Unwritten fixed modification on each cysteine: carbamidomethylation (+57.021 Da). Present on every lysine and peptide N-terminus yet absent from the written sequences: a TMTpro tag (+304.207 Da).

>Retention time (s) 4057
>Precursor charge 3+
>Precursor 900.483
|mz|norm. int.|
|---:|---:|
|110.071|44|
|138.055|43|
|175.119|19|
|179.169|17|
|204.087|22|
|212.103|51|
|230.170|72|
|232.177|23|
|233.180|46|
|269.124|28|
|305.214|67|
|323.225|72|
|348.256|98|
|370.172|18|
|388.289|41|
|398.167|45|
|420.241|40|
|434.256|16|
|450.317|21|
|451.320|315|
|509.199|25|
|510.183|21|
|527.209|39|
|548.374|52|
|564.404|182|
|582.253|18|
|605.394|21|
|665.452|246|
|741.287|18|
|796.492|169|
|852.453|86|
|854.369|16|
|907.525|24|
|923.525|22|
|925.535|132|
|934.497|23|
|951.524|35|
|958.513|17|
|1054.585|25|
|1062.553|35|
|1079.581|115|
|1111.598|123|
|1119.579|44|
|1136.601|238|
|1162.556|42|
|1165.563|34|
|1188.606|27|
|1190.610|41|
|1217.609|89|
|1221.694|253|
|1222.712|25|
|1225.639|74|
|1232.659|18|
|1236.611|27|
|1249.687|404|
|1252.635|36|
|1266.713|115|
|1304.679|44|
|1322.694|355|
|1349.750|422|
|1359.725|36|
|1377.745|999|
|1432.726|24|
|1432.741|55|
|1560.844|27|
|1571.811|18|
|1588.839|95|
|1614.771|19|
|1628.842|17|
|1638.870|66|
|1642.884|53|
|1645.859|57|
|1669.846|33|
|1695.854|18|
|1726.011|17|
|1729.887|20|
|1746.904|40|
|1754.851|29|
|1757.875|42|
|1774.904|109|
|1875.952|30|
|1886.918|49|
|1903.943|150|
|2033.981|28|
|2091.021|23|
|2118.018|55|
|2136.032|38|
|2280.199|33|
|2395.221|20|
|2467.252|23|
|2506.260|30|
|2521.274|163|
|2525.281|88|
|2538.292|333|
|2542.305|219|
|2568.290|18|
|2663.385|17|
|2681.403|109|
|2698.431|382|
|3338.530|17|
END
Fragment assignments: {"y1": 451.320, "y2": 564.404, "y3": 665.452, "y4": 796.492, "y5": 925.535, "y6": 1054.585, "y7": 1111.598, "y8": 1225.639, "y9": 1322.694, "y16 2+": 1062.553, "y17": 2280.199, "b1": 420.241, "b4": 852.453, "b5": 951.524, "b6": 1079.581, "b7": 1136.601, "b8": 1249.687, "b9": 1377.745, "b11": 1588.839, "b12": 1645.859, "b13": 1774.904, "b14": 1903.943, "b16": 2136.032, "y5-H2O": 907.525, "y9-H2O": 1304.679, "y10-H2O": 1432.741, "b5-NH3": 934.497, "b7-NH3": 1119.579, "b8-NH3": 1232.659, "b9-H2O": 1359.725, "b11-NH3": 1571.811, "b12-NH3": 1628.842, "b13-NH3": 1757.875, "b14-NH3": 1886.918, "b16-H2O": 2118.018, "a5": 923.525, "a8": 1221.694, "a9": 1349.750, "a11": 1560.844, "a13": 1746.904, "a14": 1875.952, "int PN": 212.103, "int PNG": 269.124, "int PNGE": 398.167, "int PNGEE": 527.209, "cleaved tag": 305.214}
Call: DRFEVQGLQPNGEEMTLK (0.99)
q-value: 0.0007
From protein: Ubiquitin-like modifier-activating enzyme 1 (Uba1, Q5U300)
Residues: 956-973
Neutral mass: 2698.427 Da

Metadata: Sample: Rattus norvegicus. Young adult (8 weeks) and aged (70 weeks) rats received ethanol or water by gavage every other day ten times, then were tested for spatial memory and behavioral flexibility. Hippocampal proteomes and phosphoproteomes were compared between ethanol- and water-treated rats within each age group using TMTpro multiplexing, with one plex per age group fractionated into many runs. Recorded for this sample: material: hippocampus; time: aged (70 weeks old at start); tmt mix: ethanol gavage and water gavage rats; fraction: 21. Proteolytic enzyme: trypsin. Instrument of acquisition: Q Exactive HF.